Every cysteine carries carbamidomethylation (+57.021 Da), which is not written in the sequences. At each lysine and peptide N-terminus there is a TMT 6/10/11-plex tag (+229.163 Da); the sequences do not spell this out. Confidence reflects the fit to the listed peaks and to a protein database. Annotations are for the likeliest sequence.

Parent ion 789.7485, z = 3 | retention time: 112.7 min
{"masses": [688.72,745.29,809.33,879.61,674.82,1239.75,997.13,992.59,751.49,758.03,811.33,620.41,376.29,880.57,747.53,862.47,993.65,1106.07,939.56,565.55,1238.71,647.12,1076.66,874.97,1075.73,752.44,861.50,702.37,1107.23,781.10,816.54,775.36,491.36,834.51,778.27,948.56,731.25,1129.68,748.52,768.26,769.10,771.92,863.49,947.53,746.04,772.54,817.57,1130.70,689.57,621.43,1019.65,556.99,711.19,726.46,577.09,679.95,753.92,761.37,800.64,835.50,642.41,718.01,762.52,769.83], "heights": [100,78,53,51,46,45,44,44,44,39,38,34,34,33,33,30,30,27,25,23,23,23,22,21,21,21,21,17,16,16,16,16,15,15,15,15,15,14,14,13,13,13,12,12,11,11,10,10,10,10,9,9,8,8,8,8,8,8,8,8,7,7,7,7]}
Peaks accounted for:
y1 +K	376.29
y2 +D	491.36
y3 +E	620.41
y4 +M	751.49
y5 +Q	879.61
y6 +L	992.59
y7 +H	1129.68
y7++	565.55
y8++ +Y	647.12
y9++ +Q	711.19
y11++ +SI	811.33
y14+++ +STD	642.41
b5	747.53
b6 +S	834.51
b7 +I	947.53
b8 +Q	1075.73
b9 +Y	1238.71
b10++ +H	688.72
b11++ +L	745.29
b12++ +Q	809.33
y5-H2O	861.50
y5-NH3	862.47
b6-H2O	816.54
y3 iso1	621.43
b5 iso1	748.52
y4 iso1	752.44
b6-H2O iso1	817.57
b6 iso1	835.50
y5-NH3 iso1	863.49
y5 iso1	880.57
y6 iso1	993.65
y7 iso1	1130.70
Best match: TLSTDSIQYHLQMEDK, 99%
Mods: only the fixed ones; Molecular formula: C97[13C]8H169N23[15N]2O34S; Theoretical neutral mass: 2366.2194 Da; Matched intensity: 62%; Bonds covered: 12 of 15; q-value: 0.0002; From protein: Fibronectin type-III domain-containing protein 3A (FNDC3A, Q9Y2H6); Organism: Homo sapiens; Precursor neutral mass: 2366.224 Da

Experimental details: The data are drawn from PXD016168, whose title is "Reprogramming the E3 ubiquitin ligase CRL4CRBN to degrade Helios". The sample was obtained from Homo sapiens. Recorded for this sample: run type: fraction series; strain: Jurkat; material: cells; health: T-cell acute lymphoblastic leukemia cell line; time: 4 hours; tmt channels: vehicle (DMSO) x3, ALV1 1 µM, ALV2 1 µM; fraction: 20. Digestion protease: trypsin. Instrument used: Orbitrap Fusion Lumos. Fragmentation used: CID. Low-resolution MS/MS; allow 0.5 m/z on fragment masses.